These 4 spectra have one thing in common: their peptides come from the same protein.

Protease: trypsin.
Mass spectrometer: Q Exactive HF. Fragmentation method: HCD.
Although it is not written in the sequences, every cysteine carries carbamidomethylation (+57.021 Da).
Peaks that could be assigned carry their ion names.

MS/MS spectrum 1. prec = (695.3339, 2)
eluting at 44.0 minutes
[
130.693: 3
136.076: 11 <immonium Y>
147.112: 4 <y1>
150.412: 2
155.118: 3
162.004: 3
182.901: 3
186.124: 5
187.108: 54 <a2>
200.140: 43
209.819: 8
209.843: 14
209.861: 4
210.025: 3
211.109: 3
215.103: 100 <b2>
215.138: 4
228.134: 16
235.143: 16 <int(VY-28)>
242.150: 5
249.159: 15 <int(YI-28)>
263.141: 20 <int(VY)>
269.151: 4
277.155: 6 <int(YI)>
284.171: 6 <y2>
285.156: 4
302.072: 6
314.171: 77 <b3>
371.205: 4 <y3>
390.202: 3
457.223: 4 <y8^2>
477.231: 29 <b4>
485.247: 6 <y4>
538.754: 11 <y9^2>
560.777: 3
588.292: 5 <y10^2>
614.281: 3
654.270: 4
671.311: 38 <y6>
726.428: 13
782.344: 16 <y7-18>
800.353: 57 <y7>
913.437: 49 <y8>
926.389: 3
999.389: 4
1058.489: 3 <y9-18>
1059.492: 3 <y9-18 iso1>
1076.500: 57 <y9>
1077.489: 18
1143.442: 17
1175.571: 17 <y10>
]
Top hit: DVVYIEGENSHK
Confidence: 0.99
Competing matches: none

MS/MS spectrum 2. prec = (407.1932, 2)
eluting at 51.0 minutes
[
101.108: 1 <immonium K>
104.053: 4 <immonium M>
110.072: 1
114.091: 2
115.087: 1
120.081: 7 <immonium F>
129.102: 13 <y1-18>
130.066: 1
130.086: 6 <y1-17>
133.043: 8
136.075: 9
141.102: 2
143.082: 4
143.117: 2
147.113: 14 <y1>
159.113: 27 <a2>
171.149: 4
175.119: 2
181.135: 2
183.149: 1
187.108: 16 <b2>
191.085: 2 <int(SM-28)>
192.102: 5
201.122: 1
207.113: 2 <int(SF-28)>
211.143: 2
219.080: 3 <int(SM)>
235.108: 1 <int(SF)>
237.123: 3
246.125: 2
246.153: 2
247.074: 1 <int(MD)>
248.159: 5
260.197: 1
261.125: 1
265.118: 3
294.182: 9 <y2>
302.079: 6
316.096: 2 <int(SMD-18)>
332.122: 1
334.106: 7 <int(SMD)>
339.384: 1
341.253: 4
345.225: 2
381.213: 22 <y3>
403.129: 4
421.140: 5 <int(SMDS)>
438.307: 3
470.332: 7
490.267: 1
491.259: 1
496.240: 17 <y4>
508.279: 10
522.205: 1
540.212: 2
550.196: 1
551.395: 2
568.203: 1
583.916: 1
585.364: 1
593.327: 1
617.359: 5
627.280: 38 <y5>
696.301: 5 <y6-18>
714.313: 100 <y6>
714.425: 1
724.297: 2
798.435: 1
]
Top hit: VSMDSFK
Confidence: 0.99
Competing matches: none

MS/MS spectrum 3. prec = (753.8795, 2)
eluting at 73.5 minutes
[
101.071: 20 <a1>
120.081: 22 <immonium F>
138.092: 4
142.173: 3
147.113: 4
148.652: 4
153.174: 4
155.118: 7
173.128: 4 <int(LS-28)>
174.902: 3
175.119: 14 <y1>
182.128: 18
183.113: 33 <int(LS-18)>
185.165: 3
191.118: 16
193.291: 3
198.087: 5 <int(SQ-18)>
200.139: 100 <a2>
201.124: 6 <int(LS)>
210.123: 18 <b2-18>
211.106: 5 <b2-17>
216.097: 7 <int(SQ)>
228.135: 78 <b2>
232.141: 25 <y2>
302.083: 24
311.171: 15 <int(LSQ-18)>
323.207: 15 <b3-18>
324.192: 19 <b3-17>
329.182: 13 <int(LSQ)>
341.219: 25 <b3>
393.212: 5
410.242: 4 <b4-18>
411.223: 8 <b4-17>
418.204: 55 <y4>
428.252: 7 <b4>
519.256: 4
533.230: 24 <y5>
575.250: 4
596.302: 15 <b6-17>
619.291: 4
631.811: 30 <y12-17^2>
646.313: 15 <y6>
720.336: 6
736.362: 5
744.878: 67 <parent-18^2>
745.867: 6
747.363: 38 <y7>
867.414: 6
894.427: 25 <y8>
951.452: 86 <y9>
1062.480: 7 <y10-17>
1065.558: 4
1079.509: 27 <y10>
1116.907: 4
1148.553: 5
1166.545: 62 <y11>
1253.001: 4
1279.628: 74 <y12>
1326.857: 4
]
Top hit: QVLSQGFTLDGEGR
Confidence: 0.99
Competing matches: none

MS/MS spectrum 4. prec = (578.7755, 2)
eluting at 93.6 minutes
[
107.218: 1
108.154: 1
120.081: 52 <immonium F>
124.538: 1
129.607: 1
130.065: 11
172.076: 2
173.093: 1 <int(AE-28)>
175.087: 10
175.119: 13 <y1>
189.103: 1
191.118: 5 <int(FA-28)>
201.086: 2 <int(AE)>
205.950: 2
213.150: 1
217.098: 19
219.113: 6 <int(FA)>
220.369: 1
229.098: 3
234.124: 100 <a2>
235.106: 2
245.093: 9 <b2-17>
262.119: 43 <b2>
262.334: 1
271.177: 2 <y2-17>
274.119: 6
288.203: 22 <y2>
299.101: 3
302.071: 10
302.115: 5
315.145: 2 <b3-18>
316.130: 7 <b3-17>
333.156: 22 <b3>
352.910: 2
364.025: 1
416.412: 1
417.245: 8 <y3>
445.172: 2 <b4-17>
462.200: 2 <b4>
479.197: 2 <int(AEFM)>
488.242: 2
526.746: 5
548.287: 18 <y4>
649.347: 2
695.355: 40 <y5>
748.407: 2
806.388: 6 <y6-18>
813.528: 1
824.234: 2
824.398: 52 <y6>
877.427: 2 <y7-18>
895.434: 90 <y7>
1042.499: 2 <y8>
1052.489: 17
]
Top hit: NFAEFMEIR
Confidence: 0.99
Competing matches: none

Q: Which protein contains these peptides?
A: Isoleucine--tRNA ligase (ileS, A0A3Q8CCH4, Liquorilactobacillus hordei).

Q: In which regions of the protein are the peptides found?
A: QVLSQGFTLDGEGR (583-596), VSMDSFK (635-641), DVVYIEGENSHK (728-739), NFAEFMEIR (800-808).

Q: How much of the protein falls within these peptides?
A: The peptides include 42 of the 932 residues of the protein (5%).